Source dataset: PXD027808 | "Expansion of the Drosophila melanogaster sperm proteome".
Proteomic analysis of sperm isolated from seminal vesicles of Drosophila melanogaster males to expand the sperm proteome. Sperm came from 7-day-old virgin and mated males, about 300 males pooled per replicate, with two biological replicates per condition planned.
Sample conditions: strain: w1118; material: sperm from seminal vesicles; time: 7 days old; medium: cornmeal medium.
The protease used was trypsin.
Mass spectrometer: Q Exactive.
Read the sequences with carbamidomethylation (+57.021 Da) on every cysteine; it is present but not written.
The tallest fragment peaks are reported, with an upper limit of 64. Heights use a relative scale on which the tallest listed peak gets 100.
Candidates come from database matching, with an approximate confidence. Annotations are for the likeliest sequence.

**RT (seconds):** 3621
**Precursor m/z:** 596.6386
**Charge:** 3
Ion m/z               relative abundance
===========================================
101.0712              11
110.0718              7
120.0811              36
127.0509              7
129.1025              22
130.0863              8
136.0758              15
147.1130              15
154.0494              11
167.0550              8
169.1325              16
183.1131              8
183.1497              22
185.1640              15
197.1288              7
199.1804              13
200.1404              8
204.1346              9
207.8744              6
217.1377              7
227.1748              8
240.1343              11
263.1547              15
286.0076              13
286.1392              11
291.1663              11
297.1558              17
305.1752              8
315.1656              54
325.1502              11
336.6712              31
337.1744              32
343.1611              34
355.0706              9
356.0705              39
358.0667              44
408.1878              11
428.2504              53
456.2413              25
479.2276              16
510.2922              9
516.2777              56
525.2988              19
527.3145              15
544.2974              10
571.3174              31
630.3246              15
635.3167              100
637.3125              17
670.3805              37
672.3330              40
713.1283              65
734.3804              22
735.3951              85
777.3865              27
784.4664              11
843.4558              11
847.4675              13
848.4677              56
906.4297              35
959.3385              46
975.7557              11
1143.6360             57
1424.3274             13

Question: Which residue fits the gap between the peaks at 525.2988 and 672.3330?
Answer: They sit 147.0342 apart, and that matches methionine (M) with oxidation (residue mass 147.0354).

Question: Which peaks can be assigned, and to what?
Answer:
147.1130: y1 +K
204.1346: y2 +G
291.1663: y3 +S
516.2777: y5 +PQ
630.3246: y6 +N
777.3865: y7 +F
906.4297: y8 +E
197.1288: b2 +PV
525.2988: b5 +TVQ
672.3330: b6 +M[Oxidation]
129.1025: y1-H2O
130.0863: y1-NH3
169.1325: a2
101.0712: imm Q
120.0811: imm F

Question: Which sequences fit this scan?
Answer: PVTVQM[Oxidation]PLEFNPQSGK
Estimated confidence: secure